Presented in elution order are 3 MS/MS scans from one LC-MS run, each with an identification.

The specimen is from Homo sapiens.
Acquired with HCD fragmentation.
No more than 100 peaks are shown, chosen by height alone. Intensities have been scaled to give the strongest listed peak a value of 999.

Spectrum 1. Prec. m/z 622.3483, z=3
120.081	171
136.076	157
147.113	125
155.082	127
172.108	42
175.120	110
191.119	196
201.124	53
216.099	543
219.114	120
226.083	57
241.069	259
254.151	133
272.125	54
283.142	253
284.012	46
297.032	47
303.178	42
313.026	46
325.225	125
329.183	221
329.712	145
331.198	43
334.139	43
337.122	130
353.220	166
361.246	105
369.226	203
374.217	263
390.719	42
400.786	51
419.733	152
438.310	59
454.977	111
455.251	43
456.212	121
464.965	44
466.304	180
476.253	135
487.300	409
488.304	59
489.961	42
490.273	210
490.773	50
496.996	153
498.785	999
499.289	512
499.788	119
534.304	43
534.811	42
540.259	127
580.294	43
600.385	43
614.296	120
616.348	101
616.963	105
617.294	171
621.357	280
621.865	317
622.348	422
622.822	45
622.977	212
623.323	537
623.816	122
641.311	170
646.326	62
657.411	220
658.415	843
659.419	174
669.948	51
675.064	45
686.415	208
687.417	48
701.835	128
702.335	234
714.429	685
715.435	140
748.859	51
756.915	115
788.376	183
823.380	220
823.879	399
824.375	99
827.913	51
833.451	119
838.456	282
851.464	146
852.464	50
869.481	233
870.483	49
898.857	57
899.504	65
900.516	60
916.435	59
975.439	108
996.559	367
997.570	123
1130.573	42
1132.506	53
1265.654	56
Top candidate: GPVVIGSTSAPGQGGILAQR
ID confidence: confident, 99%
Runners-up: none found
PTMs: none | Protein's organism: Homo sapiens | Measured neutral mass: 1864.023 Da
Identified fragments:
155.082	b2+
175.120	y1+
254.151	b3+
283.142	internal PGQ
303.178	y2+
325.225	a4+
353.220	b4+
374.217	y3+
438.310	a5+
466.304	b5+
487.300	y4+
488.304	y4+ isotope
490.273	y10-NH3++
490.773	y10-NH3++ isotope
498.785	y10++
499.289	y10++ isotope
499.788	y10++ 2nd isotope
534.304	y11++
600.385	y5+
616.348	prec-H2O+++
622.348	prec+++
657.411	y6+
714.429	y7+
715.435	y7+ isotope
756.915	y16++
851.464	b10-H2O+
852.464	b10-H2O+ isotope
869.481	b10+
870.483	b10+ isotope
899.504	y9+
996.559	y10+
997.570	y10+ isotope
1265.654	b15+

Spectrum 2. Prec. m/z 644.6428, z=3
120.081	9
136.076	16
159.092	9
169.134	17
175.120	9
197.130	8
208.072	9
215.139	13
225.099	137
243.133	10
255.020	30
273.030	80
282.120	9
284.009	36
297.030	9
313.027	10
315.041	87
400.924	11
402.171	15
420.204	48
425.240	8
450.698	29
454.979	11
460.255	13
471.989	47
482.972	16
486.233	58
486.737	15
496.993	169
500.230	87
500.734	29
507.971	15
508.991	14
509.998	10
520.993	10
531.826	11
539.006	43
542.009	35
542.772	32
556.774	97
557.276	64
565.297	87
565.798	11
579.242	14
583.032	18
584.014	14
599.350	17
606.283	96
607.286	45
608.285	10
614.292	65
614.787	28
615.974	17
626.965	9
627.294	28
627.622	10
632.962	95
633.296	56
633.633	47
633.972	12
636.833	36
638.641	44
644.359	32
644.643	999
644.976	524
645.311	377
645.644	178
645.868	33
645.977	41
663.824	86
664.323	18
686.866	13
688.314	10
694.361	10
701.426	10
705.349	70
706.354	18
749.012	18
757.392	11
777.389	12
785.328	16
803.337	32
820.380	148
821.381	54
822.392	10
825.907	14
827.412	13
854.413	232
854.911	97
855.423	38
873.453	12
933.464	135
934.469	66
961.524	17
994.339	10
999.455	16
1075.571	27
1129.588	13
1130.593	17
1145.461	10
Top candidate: SHGYDKDPVLDVWNMR
ID confidence: confident, 99%
Runners-up: none found
PTMs: none | Protein's organism: Homo sapiens | Measured neutral mass: 1930.907 Da
Identified fragments:
136.076	Imm-Y
159.092	Imm-W
169.134	internal PV-CO
175.120	y1+
197.130	internal PV
225.099	b2+
282.120	b3+
402.171	b7++
420.204	y3+
425.240	internal DPVL
450.698	b8++
500.230	b9++
500.734	b9++ isotope
556.774	b10++
557.276	b10++ isotope
565.297	y9++
565.798	y9++ isotope
606.283	y4+
607.286	y4+ isotope
608.285	y4+ 2nd isotope
614.292	b11++
638.641	prec-H2O+++
644.643	prec+++
644.976	prec+++ isotope
645.311	prec+++ 2nd isotope
645.644	prec+++ 3rd isotope
663.824	b12++
664.323	b12++ isotope
686.866	y11++
688.314	b6+
705.349	y5+
706.354	y5+ isotope
785.328	b7-H2O+
803.337	b7+
820.380	y6+
821.381	y6+ isotope
822.392	y6+ 2nd isotope
825.907	y13++
854.413	y14++
854.911	y14++ isotope
933.464	y7+
934.469	y7+ isotope
999.455	b9+
1129.588	y9+
1130.593	y9+ isotope

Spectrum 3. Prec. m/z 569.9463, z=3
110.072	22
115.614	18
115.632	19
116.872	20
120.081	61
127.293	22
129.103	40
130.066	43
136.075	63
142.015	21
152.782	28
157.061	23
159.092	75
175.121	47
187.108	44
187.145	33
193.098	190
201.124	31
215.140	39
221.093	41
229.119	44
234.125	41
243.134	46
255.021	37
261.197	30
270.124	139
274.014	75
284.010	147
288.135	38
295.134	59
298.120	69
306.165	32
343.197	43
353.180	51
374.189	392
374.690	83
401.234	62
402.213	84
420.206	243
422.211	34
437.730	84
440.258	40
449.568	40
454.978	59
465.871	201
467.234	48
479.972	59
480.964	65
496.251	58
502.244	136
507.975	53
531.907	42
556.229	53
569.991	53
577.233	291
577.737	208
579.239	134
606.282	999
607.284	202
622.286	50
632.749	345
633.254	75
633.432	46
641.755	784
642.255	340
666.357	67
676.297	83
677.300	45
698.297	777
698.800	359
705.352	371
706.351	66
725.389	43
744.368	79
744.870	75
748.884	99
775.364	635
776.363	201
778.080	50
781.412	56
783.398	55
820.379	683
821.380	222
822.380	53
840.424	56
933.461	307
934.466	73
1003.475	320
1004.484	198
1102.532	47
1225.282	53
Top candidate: GYDKDPVLDVWNMR
ID confidence: confident, 99%
Runners-up: none found
PTMs: none | Protein's organism: Homo sapiens | Measured neutral mass: 1706.817 Da
Identified fragments:
136.075	Imm-Y
159.092	Imm-W
175.121	y1+
193.098	a2+
201.124	internal LD-CO
221.093	b2+
229.119	internal LD
295.134	y4-NH3++
306.165	y2+
353.180	y5++
420.206	y3+
467.234	y7++
502.244	b9++
579.239	b5+
606.282	y4+
607.284	y4+ isotope
676.297	b6+
677.300	b6+ isotope
705.352	y5+
706.351	y5+ isotope
744.368	y12++
744.870	y12++ isotope
775.364	b7+
776.363	b7+ isotope
820.379	y6+
821.380	y6+ isotope
822.380	y6+ 2nd isotope
933.461	y7+
934.466	y7+ isotope
1003.475	b9+
1004.484	b9+ isotope
1102.532	b10+